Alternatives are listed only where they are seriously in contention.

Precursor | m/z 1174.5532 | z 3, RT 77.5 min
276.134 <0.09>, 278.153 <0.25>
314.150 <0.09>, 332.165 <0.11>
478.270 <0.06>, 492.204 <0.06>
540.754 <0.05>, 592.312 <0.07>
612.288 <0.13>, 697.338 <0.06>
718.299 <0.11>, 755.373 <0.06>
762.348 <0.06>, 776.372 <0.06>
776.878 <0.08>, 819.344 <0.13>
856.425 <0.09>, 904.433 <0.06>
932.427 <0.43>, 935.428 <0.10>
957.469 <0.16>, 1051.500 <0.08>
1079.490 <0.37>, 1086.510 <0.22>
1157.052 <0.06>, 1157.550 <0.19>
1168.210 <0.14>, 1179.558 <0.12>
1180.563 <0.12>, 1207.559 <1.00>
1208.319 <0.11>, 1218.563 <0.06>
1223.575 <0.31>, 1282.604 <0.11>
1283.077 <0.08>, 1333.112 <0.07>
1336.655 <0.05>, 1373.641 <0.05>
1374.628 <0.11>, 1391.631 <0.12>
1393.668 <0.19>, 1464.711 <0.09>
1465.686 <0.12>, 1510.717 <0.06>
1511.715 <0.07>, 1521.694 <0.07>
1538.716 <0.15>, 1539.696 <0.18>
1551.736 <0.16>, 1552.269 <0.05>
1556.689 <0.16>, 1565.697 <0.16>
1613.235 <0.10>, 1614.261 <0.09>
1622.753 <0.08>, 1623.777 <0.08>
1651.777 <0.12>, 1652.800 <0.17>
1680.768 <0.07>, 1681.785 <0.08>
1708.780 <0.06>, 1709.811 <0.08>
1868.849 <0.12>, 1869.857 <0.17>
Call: FRC(+57.02)PETLFQPSFISMESAGIHETTYNSIMK, more likely than not, 75% / none of these, less likely, 25%
Matched peaks:
276.134 <0.09> [?], 278.153 <0.25> [y2]
314.150 <0.09> [int(ISM-H2O)], 332.165 <0.11> [int(ISM)]
478.270 <0.06> [y4], 492.204 <0.06> [?]
540.754 <0.05> [?], 592.312 <0.07> [y5]
612.288 <0.13> [y10(2+)], 697.338 <0.06> [y12(2+)]
718.299 <0.11> [?], 755.373 <0.06> [y6]
762.348 <0.06> [?], 776.372 <0.06> [y14(2+)]
776.878 <0.08> [y14(2+) isotope], 819.344 <0.13> [?]
856.425 <0.09> [y7], 904.433 <0.06> [b7]
932.427 <0.43> [?], 935.428 <0.10> [?]
957.469 <0.16> [y8], 1051.500 <0.08> [b8]
1079.490 <0.37> [?], 1086.510 <0.22> [y9]
1157.052 <0.06> [?], 1157.550 <0.19> [?]
1168.210 <0.14> [?], 1179.558 <0.12> [b9]
1180.563 <0.12> [b9 isotope], 1207.559 <1.00> [?]
1208.319 <0.11> [?], 1218.563 <0.06> [b21(2+)]
1223.575 <0.31> [y10], 1282.604 <0.11> [?]
1283.077 <0.08> [b22(2+)], 1333.112 <0.07> [?]
1336.655 <0.05> [y11], 1373.641 <0.05> [?]
1374.628 <0.11> [?], 1391.631 <0.12> [?]
1393.668 <0.19> [y12], 1464.711 <0.09> [y13]
1465.686 <0.12> [b25(2+)], 1510.717 <0.06> [b12]
1511.715 <0.07> [b12 isotope], 1521.694 <0.07> [?]
1538.716 <0.15> [?], 1539.696 <0.18> [?]
1551.736 <0.16> [y14], 1552.269 <0.05> [?]
1556.689 <0.16> [?], 1565.697 <0.16> [?]
1613.235 <0.10> [?], 1614.261 <0.09> [b28-NH3(2+)]
1622.753 <0.08> [b28(2+)], 1623.777 <0.08> [b13]
1651.777 <0.12> [?], 1652.800 <0.17> [?]
1680.768 <0.07> [y15], 1681.785 <0.08> [y15 isotope]
1708.780 <0.06> [?], 1709.811 <0.08> [?]
1868.849 <0.12> [?], 1869.857 <0.17> [?]

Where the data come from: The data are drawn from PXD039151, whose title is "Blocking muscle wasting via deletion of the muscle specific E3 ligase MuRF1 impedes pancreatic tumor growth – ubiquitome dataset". Species sampled: Mus musculus. Protease for the digest: trypsin. MS2 spectra: HCD, acquired on Orbitrap Fusion Lumos.